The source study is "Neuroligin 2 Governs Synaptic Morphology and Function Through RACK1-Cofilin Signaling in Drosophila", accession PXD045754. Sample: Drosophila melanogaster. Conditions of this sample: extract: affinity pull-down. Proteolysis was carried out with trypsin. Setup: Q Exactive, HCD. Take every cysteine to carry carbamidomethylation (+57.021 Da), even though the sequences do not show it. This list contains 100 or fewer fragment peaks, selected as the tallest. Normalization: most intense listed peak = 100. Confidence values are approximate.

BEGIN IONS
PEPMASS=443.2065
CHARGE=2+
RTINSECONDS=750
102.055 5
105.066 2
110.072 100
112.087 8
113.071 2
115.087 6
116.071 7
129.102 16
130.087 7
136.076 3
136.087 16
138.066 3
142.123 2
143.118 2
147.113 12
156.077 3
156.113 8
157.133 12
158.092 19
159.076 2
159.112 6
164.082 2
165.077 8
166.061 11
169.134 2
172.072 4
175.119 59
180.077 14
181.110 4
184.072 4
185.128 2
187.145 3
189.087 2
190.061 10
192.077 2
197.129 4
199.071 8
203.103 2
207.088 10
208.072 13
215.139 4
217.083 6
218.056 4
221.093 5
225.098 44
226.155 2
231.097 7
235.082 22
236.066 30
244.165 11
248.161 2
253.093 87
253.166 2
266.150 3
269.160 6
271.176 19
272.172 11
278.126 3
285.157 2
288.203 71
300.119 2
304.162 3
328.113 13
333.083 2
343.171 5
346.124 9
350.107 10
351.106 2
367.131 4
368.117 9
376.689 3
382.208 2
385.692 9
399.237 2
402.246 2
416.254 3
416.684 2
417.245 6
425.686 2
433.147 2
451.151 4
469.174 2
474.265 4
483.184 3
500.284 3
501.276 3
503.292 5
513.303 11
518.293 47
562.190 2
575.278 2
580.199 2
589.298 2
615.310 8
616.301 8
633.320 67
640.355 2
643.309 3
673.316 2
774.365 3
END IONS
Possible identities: {"DHDTEIR": 0.99}
PTMs: none; Calculated monoisotopic mass: 884.3988 Da; Backbone bonds with an ion: 6 of 6; Protein's organism: Drosophila melanogaster
Explained peaks:
y1 175.119
y2 288.203
y3 417.245
y4 518.293
y5 633.320
y6++ 385.692
b2 253.093
b3 368.117
y1-NH3 158.092
y2-NH3 271.176
y3-H2O 399.237
y4-H2O 500.284
y5-H2O 615.310
y6-H2O++ 376.689
b2-H2O 235.082
b3-H2O 350.107
b5-H2O 580.199
a2 225.098
int DT-CO 189.087
int DT-H2O 199.071
int TE-CO 203.103
int DT 217.083
int TE 231.097
int DTE-H2O 328.113
int DTE 346.124
int HDTE 483.184
imm(E) 102.055
imm(H) 110.072
imm(R-NH3) 112.087